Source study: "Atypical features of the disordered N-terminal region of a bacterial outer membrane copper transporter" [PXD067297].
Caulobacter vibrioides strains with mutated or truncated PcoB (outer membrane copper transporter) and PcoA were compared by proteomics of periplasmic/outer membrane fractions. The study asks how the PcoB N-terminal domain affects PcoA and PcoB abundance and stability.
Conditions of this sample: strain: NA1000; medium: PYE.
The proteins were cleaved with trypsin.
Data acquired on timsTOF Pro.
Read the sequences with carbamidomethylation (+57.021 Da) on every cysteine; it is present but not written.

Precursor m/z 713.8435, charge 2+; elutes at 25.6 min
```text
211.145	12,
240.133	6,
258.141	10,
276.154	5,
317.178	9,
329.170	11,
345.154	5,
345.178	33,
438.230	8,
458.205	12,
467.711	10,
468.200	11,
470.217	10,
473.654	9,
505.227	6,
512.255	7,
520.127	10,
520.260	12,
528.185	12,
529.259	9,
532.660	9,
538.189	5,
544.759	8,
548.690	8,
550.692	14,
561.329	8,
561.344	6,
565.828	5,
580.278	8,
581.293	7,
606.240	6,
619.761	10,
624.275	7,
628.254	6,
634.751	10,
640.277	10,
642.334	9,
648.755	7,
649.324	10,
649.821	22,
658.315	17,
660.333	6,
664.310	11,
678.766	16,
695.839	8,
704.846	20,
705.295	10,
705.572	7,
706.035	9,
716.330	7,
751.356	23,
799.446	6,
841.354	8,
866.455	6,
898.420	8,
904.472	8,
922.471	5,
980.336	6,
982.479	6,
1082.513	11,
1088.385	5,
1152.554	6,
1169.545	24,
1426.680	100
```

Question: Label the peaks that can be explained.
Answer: 276.154 (y2 +EK); 505.227 (y4 +ND); 751.356 (y6 +FV); 898.420 (y7 +F); 1082.513 (y9 +PS); 1169.545 (y10 +S); 649.324 (y11^2 +K); 258.141 (b2 +EK); 345.178 (b3 +S); 529.259 (b5 +PS); 922.471 (b8 +FFV); 240.133 (b2-H2O); 658.315 (b6-H2O); 904.472 (b8-H2O); 317.178 (a3); 704.846 (parent-H2O^2); 1426.680 (parent)

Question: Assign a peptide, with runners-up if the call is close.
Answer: EKSPSFFVNDEK (99%)

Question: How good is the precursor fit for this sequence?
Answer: By calculation the m/z is 713.8461, which means an error of -3.6 ppm.

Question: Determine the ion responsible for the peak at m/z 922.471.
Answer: mz=922.471; ion=b8; description=the first 8 residues (EKSPSFFV), charge 1+

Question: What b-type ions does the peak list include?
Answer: b2, b3, b5 and b8.

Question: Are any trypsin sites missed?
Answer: Count: 1. Location: after K2.